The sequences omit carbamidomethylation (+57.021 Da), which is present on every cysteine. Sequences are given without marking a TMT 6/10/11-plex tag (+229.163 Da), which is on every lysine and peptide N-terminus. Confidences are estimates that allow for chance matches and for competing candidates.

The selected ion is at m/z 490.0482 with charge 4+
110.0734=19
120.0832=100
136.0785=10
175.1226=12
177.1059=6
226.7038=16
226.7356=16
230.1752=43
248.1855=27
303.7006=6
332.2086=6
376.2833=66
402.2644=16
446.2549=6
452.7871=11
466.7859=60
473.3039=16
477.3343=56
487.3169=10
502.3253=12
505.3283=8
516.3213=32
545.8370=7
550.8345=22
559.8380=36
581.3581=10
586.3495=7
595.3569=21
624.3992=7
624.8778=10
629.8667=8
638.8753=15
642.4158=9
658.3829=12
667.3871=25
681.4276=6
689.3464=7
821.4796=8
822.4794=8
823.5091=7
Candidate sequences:
#1 TDKEVSASGFTK	0.99
Mods: only the fixed ones; Molecular formula: C78[13C]12H148N17[15N]3O27; Calculated monoisotopic mass: 1956.1136 Da; Bonds covered: 10 of 11; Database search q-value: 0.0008; Residues the ladder does not order: T1-D2
Peak identities:
376.2833  y1+
477.3343  y2+
624.3992  y3+
681.4276  y4+
446.2549  b2+
402.2644  b3++
466.7859  b4++
516.3213  b5++
559.8380  b6++
595.3569  b7++
638.8753  b8++
667.3871  b9++
303.7006  y3-H2O++
332.2086  y4-H2O++
822.4794  y6-NH3+
550.8345  b6-H2O++
586.3495  b7-H2O++
629.8667  b8-H2O++
658.3829  b9-H2O++
473.3039  internal-DK
487.3169  internal-KE
120.0832  imm. F
230.1752  whole tag

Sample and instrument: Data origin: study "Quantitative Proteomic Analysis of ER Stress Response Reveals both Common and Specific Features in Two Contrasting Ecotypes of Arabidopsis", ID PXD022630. The sample was prepared from Arabidopsis thaliana. Recorded for this sample: material: whole seedlings. The digestion used trypsin. Fragment spectra were generated by HCD and measured on Q Exactive.